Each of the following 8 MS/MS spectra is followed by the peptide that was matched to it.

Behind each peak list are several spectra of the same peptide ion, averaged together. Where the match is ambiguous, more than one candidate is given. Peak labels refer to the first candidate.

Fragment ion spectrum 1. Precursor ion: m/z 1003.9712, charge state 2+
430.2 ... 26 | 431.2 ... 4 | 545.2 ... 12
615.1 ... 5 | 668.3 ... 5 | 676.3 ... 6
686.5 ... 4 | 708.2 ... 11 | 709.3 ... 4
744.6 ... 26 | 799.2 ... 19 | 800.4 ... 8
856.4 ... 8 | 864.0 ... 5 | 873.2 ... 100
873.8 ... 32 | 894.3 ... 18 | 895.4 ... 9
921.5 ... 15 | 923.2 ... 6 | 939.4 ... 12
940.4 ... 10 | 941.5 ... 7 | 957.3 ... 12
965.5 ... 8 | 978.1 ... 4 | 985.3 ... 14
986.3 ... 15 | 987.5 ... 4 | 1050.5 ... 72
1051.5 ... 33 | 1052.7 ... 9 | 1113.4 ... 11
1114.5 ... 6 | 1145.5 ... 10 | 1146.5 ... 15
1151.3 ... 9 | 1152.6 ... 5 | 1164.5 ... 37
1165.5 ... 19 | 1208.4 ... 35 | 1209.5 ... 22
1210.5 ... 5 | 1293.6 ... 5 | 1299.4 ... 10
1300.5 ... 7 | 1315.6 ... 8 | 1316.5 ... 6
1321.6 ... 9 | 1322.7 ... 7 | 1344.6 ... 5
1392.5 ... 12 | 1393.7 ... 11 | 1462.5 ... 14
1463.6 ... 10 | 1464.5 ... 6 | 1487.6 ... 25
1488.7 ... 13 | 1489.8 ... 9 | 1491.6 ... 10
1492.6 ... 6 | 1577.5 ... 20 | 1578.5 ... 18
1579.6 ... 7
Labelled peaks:
430.2  y4
545.2  y5 +D
708.2  y6 +Y
894.3  y7 +W
965.5  y8 +A
1151.3  y10 +EG
1208.4  y11 +G
1321.6  y12 +L
1392.5  y13 +A
1491.6  y14 +V
873.2  y17++ +PGV
615.1  b6
799.2  b8 +AL
856.4  b9 +G
985.3  b10 +E
1113.4  b12 +GA
1299.4  b13 +W
1462.5  b14 +Y
1577.5  b15 +D
668.3  b7-H2O
431.2  y4 isotope
709.3  y6 isotope
895.4  y7 isotope
1114.5  b12 isotope
1209.5  y11 isotope
1300.5  b13 isotope
1322.7  y12 isotope
1393.7  y13 isotope
1463.6  b14 isotope
1492.6  y14 isotope
1578.5  b15 isotope
Interpretation: MMPGVVALGEGAWYDPDAK
Estimated confidence: 0.99
Also possible: nothing close
Modified residues: none; Calculated monoisotopic mass: 2005.9278 Da; Residues the ladder does not order: P3-V5, P16-K19

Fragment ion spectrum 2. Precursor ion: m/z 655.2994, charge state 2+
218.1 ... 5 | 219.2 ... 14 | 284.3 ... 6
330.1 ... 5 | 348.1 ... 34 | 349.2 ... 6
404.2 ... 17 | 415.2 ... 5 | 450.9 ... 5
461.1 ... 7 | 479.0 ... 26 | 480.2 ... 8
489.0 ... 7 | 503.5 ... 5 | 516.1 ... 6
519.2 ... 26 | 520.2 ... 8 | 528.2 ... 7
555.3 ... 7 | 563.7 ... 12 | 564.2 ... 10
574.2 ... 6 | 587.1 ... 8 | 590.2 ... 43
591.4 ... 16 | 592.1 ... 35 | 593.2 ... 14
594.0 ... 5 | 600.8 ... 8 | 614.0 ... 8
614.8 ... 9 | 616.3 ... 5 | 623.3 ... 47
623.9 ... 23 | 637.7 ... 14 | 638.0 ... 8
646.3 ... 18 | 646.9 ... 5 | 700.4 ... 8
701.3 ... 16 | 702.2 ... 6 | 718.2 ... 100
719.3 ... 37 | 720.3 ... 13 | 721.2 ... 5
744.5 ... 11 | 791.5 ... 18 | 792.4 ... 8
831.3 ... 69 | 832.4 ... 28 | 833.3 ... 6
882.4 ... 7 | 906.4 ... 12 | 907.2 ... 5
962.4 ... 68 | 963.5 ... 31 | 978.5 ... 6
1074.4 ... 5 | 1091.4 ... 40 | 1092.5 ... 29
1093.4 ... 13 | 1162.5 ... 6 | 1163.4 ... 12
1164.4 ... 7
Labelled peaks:
218.1  y2 +AK
404.2  y3 +W
519.2  y4 +D
590.2  y5 +A
718.2  y6 +Q
831.3  y7 +I
962.4  y8 +M
1091.4  y9 +E
1162.5  y10 +A
219.2  b2 +M(ox)A
348.1  b3 +E
479.0  b4 +M
592.1  b5 +I
791.5  b7 +QA
906.4  b8 +D
1163.4  b10 +WA
701.3  y6-NH3
330.1  b3-H2O
461.1  b4-H2O
574.2  b5-H2O
564.2  a5
646.3  prec-H2O++
520.2  y4 isotope
593.2  b5 isotope
719.3  y6 isotope
792.4  b7 isotope
832.4  y7 isotope
963.5  y8 isotope
1164.4  b10 isotope
Interpretation: M(ox)AEMIQADWAK
Estimated confidence: 0.99
Also possible: nothing close
Modified residues: oxidation on M1; Calculated monoisotopic mass: 1308.5842 Da; Residues the ladder does not order: none

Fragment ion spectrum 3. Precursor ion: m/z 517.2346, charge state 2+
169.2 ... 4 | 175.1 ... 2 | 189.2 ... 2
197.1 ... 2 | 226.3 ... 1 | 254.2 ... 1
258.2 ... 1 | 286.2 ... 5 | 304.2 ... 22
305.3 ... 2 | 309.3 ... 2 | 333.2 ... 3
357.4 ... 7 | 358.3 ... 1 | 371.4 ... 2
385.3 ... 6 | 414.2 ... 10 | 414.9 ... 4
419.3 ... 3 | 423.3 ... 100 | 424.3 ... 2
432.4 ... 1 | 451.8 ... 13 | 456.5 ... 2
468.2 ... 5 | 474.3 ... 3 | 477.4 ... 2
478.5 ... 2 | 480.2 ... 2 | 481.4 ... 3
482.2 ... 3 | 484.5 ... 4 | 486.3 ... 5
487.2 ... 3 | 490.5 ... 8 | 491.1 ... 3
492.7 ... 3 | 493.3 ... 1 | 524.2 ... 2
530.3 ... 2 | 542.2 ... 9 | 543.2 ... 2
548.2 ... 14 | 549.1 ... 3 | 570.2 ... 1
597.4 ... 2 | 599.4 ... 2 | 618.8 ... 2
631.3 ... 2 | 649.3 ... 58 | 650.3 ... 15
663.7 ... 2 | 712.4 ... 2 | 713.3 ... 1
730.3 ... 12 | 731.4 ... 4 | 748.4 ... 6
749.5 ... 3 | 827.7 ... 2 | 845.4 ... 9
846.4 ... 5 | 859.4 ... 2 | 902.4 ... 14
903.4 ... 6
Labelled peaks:
304.2  y2 +ER
419.3  y3 +D
548.2  y4 +E
649.3  y5 +T
748.4  y6 +V
845.4  y7 +P
423.3  y7++
902.4  y8 +G
451.8  y8++
385.3  b4
486.3  b5 +T
730.3  b7 +ED
414.2  y7-H2O++
468.2  b5-H2O
712.4  b7-H2O
549.1  y4 isotope
650.3  y5 isotope
713.3  b7-H2O isotope
749.5  y6 isotope
846.4  y7 isotope
903.4  y8 isotope
Interpretation: MGPVTEDER
Estimated confidence: 0.99
Also possible: nothing close
Modified residues: none; Calculated monoisotopic mass: 1032.4546 Da; Residues the ladder does not order: E8-R9

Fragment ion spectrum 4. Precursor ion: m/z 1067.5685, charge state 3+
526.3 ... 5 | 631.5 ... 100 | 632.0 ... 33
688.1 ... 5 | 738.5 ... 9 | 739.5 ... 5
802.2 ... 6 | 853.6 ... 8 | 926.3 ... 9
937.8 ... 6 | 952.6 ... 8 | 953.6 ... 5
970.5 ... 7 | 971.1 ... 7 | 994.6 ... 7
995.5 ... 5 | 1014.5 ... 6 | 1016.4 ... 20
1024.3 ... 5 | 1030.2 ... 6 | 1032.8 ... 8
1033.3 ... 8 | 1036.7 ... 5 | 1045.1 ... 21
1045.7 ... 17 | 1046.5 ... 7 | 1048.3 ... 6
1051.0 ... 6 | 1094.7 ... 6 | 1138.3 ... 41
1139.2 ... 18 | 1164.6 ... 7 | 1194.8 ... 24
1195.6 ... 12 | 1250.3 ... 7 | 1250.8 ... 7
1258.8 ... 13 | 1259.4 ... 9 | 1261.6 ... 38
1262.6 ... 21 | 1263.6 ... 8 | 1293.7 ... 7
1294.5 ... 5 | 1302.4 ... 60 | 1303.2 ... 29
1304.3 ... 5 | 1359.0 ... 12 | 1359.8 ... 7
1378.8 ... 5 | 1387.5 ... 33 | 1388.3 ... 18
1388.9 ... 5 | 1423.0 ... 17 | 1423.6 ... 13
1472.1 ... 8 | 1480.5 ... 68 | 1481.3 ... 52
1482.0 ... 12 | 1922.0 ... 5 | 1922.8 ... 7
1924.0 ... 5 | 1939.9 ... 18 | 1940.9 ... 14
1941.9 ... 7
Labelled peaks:
526.3  y4
738.5  y6 +LV
853.6  y7 +D
952.6  y8 +V
1164.6  y10 +PD
1261.6  y11 +P
631.5  y11++
688.1  y12++ +L
994.6  y18++
1045.1  y19++ +T
1138.3  y21++ +SV
1194.8  y22++ +I
1258.8  y23++ +Q
1302.4  y24++ +S
1359.0  y25++ +L
1387.5  y26++ +G
1423.0  y27++ +A
1480.5  y28++ +D
926.3  b9
1939.9  b19
970.5  b19++
1922.0  b19-H2O
739.5  y6 isotope
953.6  y8 isotope
1262.6  y11 isotope
1922.8  b19-H2O isotope
1940.9  b19 isotope
Interpretation: IQDAGLSQISVTNSAINNLPPDVDLVITHR
Estimated confidence: 0.99
Also possible: nothing close
Modified residues: none; Calculated monoisotopic mass: 3199.6837 Da; Residues the ladder does not order: I1-Q2, S10-V11, N13-N18, P21-D22, L25-V26, I27-R30

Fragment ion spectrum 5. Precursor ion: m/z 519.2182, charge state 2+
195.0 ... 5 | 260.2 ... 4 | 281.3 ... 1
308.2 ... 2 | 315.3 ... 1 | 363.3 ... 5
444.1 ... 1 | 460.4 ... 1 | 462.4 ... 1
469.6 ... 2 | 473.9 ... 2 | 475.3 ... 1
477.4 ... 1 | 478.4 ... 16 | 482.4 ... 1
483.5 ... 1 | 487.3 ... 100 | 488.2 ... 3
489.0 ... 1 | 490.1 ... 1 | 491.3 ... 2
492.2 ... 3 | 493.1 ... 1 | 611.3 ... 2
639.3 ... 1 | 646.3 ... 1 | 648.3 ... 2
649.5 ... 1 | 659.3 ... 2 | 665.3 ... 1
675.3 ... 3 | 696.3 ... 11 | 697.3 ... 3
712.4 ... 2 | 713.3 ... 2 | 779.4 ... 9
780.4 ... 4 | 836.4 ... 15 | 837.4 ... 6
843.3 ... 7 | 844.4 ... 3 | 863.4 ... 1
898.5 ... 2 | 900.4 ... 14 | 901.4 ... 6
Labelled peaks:
363.3  y3 +GMR
492.2  y4 +E
696.3  y6 +GF
843.3  y7 +M(ox)
900.4  y8 +G
195.0  b2 +HG
675.3  b6
493.1  y4 isotope
697.3  y6 isotope
844.4  y7 isotope
901.4  y8 isotope
Interpretation: HGM(ox)GFEGMR
Estimated confidence: 0.99
Also possible: nothing close
Modified residues: oxidation on M3; Calculated monoisotopic mass: 1036.4219 Da; Residues the ladder does not order: G4-F5, G7-R9

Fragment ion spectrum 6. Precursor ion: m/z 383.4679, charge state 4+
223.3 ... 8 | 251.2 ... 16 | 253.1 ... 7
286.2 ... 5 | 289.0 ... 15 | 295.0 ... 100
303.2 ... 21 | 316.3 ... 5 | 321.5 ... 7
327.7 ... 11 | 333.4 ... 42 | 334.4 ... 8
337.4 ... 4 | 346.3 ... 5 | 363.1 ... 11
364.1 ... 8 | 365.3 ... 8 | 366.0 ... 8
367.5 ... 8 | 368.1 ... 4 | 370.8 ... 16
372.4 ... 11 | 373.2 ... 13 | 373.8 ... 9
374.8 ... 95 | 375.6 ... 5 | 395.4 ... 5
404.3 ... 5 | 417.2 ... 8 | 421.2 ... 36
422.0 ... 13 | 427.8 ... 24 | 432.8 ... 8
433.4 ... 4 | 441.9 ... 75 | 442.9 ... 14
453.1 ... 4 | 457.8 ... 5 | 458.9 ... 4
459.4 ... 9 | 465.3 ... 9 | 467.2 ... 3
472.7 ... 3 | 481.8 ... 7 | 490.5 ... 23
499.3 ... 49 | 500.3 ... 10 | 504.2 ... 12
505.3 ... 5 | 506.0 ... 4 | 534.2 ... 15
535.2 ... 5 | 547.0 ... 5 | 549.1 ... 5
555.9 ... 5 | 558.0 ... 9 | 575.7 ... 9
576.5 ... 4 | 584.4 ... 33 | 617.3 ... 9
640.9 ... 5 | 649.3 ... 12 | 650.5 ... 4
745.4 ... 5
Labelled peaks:
303.2  y2 +QR
417.2  y3 +N
504.2  y4 +S
617.3  y5 +I
745.4  y6 +K
373.2  y6++
441.9  y7++ +H
295.0  y7+++
499.3  y8++ +D
333.4  y8+++
555.9  y9++ +L
584.4  y10++ +G
640.9  y11++ +L
427.8  y11+++
251.2  b2 +HI
421.2  b4 +LG
534.2  b5 +L
649.3  b6 +D
457.8  b8++ +HK
558.0  b10++ +IS
432.8  y7-H2O++
535.2  b5 isotope
Interpretation: HILGLDHKISNQR
Estimated confidence: 0.99
Also possible: nothing close
Modified residues: none; Calculated monoisotopic mass: 1529.8427 Da; Residues the ladder does not order: H1-I2, Q12-R13

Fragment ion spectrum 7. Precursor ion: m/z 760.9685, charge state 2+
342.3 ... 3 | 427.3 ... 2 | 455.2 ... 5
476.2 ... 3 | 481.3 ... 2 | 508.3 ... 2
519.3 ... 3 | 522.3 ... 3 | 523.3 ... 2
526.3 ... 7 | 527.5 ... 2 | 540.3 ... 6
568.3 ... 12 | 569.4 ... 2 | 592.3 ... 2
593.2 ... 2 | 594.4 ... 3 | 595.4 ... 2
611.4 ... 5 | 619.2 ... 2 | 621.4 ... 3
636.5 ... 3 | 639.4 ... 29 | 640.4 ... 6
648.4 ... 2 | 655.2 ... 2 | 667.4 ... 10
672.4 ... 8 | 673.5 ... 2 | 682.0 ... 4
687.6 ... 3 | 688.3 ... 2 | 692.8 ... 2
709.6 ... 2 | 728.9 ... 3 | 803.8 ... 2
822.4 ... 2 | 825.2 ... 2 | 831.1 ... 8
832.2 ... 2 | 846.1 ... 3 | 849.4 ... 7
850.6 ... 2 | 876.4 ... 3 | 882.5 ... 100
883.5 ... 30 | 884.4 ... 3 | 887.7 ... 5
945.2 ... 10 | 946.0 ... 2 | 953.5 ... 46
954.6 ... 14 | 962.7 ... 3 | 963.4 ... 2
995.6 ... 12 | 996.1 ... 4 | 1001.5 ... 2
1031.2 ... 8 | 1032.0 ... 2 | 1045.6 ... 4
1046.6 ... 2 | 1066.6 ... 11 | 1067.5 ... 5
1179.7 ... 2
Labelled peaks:
476.2  y4
672.4  y6 +PV
882.5  y8 +PI
953.5  y9 +A
1066.6  y10 +L
1179.7  y11 +L
455.2  b4
568.3  b5 +L
639.4  b6 +A
849.4  b8 +PI
1045.6  b10 +PV
621.4  b6-H2O
427.3  a4
540.3  a5
611.4  a6
569.4  b5 isotope
640.4  b6 isotope
673.5  y6 isotope
850.6  b8 isotope
883.5  y8 isotope
954.6  y9 isotope
1046.6  b10 isotope
1067.5  y10 isotope
Interpretation: LVELLAPIPVTLDK
Estimated confidence: 0.99
Also possible: nothing close
Modified residues: none; Calculated monoisotopic mass: 1519.9225 Da; Residues the ladder does not order: L1-E3, P7-I8, P9-V10, T11-K14

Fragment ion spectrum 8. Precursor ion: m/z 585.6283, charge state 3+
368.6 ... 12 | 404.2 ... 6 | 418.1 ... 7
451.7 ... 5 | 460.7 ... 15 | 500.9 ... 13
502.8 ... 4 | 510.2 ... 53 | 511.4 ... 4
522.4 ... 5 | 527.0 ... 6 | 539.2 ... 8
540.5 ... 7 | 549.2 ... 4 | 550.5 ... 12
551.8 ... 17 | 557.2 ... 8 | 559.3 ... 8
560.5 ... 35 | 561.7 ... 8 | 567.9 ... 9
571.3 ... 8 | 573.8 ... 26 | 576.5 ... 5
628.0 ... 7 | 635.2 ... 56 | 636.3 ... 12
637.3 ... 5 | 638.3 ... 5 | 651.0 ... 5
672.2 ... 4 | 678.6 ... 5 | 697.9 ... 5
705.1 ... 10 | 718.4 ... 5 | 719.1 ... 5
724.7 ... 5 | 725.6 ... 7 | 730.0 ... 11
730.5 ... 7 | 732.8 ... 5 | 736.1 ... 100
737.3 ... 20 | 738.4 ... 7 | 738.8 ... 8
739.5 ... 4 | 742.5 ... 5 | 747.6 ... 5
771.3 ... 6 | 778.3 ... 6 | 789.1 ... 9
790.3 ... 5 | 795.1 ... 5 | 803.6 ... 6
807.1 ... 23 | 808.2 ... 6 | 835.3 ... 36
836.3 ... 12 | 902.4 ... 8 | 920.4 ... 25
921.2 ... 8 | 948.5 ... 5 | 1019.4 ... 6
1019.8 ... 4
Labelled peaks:
635.2  y5
736.1  y6 +T
835.3  y7 +V
738.8  y14++
807.1  b8
920.4  b9 +I
460.7  b9++
560.5  b11++ +VT
902.4  b9-H2O
551.8  b11-H2O++
368.6  y6++ or b7++
510.2  y9++ or b10++
636.3  y5 isotope
808.2  b8 isotope
836.3  y7 isotope
Interpretation: MFTGSIVAIVTPM(ox)DEK
Estimated confidence: 0.90
Also possible: nothing close
Modified residues: oxidation on M13; Calculated monoisotopic mass: 1753.8630 Da; Residues the ladder does not order: M1-F2, T3-A8, P12-K16

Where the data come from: The sample was sourced from Escherichia coli. The experiment used CID for fragmentation. Fragment m/z values are accurate only to about 0.5.